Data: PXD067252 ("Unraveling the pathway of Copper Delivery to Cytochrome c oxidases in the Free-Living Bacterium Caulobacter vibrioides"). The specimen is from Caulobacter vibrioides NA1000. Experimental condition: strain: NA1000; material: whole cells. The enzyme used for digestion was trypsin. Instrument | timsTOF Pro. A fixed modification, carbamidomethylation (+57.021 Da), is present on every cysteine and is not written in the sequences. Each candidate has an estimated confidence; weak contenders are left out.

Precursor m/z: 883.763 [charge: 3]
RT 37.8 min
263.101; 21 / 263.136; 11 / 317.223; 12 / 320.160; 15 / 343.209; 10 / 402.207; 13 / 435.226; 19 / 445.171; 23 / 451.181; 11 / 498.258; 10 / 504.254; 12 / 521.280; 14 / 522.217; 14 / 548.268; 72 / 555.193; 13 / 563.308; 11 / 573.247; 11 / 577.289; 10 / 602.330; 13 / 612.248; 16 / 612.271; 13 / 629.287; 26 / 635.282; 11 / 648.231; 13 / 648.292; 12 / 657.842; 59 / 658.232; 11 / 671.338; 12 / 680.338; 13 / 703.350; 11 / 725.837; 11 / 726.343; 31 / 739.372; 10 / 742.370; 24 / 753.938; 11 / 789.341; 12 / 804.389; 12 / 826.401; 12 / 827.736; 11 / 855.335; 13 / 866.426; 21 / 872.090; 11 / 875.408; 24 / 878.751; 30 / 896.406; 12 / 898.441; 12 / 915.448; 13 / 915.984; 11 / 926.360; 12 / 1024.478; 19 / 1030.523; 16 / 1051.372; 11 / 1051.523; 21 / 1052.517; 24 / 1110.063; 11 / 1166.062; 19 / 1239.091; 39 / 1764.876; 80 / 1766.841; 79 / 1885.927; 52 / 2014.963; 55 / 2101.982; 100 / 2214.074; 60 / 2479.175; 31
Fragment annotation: nothing assigned
Plausible peptides: no reliable match
Observed mass: 2648.267 Da